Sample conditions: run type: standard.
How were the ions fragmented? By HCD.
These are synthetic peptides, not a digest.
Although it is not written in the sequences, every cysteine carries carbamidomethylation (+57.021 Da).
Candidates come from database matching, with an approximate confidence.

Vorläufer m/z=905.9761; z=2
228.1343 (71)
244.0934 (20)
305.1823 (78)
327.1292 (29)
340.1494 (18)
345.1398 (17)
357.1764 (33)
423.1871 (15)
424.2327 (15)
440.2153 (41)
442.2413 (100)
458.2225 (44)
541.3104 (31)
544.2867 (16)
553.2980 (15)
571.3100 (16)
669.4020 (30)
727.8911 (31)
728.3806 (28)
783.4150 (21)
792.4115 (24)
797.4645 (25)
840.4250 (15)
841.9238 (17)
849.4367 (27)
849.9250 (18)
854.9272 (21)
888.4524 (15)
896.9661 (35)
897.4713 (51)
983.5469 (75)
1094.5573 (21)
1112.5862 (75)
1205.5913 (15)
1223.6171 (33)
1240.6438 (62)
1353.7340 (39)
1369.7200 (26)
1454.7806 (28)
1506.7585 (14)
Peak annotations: 305.1823 (y_3 +GTK) | 442.2413 (y_4 +H) | 541.3104 (y_5 +V) | 669.4020 (y_6 +K) | 797.4645 (y_7 +Q) | 983.5469 (y_8 +W) | 1112.5862 (y_9 +E) | 1240.6438 (y_10 +Q) | 1353.7340 (y_11 +L) | 1454.7806 (y_12 +T) | 727.8911 (y_12++) | 792.4115 (y_13++ +E) | 849.4367 (y_14++ +N) | 228.1343 (b_2 +LN) | 357.1764 (b_3 +E) | 458.2225 (b_4 +T) | 571.3100 (b_5 +L) | 1369.7200 (b_11) | 1506.7585 (b_12 +H) | 424.2327 (y_4-H2O) | 1223.6171 (y_10-NH3) | 783.4150 (y_13-H2O++) | 840.4250 (y_14-H2O++) | 340.1494 (b_3-NH3) | 440.2153 (b_4-H2O) | 553.2980 (b_5-H2O) | 896.9661 (p-H2O++) | 897.4713 (p-NH3++) | 244.0934 (int(NE)) | 327.1292 (int(NET-H2O)) | 345.1398 (int(NET))
Best candidate: LNETLQEWQKVHGTK, very high, 99%
Precursor mass error: +0.2 ppm; Explained intensity: 87%; Backbone bonds with an ion: 12 of 14; Order not fixed by the main ion series: G13-K15